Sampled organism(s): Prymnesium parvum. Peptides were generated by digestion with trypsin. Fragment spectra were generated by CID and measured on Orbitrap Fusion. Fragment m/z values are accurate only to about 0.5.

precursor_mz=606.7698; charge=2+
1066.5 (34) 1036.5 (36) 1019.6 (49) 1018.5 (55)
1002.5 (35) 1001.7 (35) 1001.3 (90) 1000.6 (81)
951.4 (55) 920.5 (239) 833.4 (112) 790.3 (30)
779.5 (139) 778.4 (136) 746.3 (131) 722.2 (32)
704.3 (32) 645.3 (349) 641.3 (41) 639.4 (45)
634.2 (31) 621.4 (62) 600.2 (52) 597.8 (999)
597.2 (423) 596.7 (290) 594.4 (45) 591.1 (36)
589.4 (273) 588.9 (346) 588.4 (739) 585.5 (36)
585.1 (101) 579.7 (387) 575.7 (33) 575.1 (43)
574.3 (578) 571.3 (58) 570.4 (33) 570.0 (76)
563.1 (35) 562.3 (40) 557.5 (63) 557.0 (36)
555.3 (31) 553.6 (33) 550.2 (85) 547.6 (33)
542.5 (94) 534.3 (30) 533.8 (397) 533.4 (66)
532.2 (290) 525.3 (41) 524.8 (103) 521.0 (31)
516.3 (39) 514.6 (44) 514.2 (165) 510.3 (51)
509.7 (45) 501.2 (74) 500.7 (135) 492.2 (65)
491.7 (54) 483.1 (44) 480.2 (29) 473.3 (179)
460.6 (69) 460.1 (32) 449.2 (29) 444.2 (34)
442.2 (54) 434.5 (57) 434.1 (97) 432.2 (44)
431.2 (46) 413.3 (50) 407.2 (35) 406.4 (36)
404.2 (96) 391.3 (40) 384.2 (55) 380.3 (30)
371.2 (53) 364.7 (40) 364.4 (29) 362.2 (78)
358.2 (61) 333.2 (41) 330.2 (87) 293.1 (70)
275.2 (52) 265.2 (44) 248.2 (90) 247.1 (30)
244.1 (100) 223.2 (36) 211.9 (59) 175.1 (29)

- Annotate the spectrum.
  y2 (244.1), a2 (265.2), b2-H2O (275.2), b2 (293.1), y3 (358.2), b3-H2O (362.2), b4-H2O (449.2), y4 (473.3), y10²⁺ (542.5), b5-H2O (550.2), y5 (574.3), y5 M+1 (575.1), parent-H2O²⁺ (597.8), b6 (639.4), y6 (645.3), b7-H2O (722.2), y7 (746.3), y8 (833.4), y9 (920.5), b9-H2O (951.4)

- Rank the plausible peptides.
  {"EYSSTATDNPK": 0.99}